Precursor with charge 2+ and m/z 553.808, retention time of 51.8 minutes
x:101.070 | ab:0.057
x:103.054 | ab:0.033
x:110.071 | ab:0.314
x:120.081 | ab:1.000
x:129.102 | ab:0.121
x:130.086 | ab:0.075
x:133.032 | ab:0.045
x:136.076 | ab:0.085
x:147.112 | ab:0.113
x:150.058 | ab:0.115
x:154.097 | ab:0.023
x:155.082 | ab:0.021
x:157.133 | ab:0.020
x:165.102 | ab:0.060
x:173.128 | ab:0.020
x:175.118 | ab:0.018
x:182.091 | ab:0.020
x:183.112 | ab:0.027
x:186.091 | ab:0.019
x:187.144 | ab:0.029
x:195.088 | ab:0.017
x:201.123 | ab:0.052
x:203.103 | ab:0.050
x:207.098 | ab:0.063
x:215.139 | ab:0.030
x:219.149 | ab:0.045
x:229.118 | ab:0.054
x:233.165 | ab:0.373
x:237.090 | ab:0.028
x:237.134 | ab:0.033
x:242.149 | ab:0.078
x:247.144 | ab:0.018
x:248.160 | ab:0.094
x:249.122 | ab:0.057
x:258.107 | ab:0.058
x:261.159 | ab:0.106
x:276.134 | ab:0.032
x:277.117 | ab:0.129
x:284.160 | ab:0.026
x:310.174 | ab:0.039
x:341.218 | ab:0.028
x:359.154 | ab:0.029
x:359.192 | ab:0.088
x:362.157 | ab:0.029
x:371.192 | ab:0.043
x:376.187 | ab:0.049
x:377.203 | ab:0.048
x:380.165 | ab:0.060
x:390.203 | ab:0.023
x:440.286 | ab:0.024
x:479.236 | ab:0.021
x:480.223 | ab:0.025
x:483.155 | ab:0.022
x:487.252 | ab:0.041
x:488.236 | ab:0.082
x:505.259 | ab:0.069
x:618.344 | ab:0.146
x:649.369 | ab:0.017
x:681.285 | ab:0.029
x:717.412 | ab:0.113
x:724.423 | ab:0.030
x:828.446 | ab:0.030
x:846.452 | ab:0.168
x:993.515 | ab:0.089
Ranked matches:
1) IFEVLQETK, 0.99
Mods: none
Molecular formula: C51H83N11O16
Theoretical neutral mass: 1105.6019 Da
Bonds covered: 8 of 8
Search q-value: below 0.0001
Measured neutral mass: 1105.601 Da
Order not shown by the fragments: none
Marked peaks: 101.070 Imm-Q, 120.081 Imm-F, 129.102 y1-H2O, 130.086 y1-NH3, 147.112 y1, 201.123 int(EV-CO), 229.118 int(EV), 233.165 a2, 242.149 int(LQ), 248.160 y2, 249.122 int(FE-CO), 258.107 int(QE), 261.159 b2, 277.117 int(FE), 341.218 int(VLQ), 359.154 int(QET), 359.192 y3-H2O, 371.192 int(LQE), 376.187 int(FEV), 377.203 y3, 390.203 b3, 487.252 y4-H2O, 488.236 y4-NH3, 505.259 y4, 618.344 y5, 717.412 y6, 828.446 y7-H2O, 846.452 y7, 993.515 y8

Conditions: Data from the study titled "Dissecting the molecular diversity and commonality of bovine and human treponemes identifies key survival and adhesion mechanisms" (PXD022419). Experimental condition: material: cell pellet. The digestion used trypsin. Mass spectrometer used: Q Exactive.